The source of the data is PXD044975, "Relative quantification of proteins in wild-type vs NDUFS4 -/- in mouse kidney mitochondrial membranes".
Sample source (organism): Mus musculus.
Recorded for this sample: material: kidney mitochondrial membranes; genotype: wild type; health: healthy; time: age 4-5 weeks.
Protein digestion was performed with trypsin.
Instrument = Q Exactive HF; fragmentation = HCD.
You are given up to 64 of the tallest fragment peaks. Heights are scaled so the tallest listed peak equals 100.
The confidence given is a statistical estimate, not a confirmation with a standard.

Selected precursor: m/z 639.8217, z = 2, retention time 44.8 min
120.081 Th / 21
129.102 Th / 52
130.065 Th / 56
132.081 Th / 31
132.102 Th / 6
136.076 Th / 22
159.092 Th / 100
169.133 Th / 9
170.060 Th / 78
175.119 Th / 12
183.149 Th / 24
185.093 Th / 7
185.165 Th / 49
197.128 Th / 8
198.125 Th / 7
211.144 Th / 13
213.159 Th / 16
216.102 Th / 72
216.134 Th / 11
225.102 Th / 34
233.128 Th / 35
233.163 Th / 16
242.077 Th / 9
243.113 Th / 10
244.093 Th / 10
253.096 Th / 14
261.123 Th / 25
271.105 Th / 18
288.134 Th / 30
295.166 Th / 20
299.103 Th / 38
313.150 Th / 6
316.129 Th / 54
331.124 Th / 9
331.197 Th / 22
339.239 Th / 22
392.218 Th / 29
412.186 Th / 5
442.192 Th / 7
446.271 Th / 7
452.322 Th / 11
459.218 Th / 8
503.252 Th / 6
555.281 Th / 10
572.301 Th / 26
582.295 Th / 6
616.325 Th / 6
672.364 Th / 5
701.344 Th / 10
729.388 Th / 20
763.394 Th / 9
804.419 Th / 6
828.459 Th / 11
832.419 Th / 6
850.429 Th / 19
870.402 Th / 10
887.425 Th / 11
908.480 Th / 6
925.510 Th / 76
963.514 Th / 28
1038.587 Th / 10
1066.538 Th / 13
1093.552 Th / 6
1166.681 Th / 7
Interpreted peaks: 132.102 = y1 +L | 295.166 = y2 +Y | 392.218 = y3 +P | 763.394 = y6 +KDQ | 850.429 = y7 +S | 963.514 = y8 +L | 316.129 = b2 +WE | 887.425 = b7 | 503.252 = y4-NH3 | 832.419 = y7-H2O | 870.402 = b7-NH3 | 288.134 = a2 | 459.218 = int. SKDQ | 136.076 = imm. Y | 159.092 = imm. W
ID: WELSKDQPYL
Certainty: confident
PTMs: none
Error: -0.3 ppm
Matched intensity: 27%
Protein match: NADH dehydrogenase [ubiquinone] 1 alpha subcomplex subunit 7 (Ndufa7, Q9Z1P6)
Species: Mus musculus
Stretches of unproven order: W1-E2, K5-Q7
Probably co-isolated: VLDSGAPIKIPVGPETLGR, 3+, precursor 640.37. Ions: 175.119 = y1 | 213.159 = b2 | 446.271 = y4 | 672.364 = y6 | 729.388 = y7 | 828.459 = y8 | 925.510 = y9 | 1038.587 = y10 | 1166.681 = y11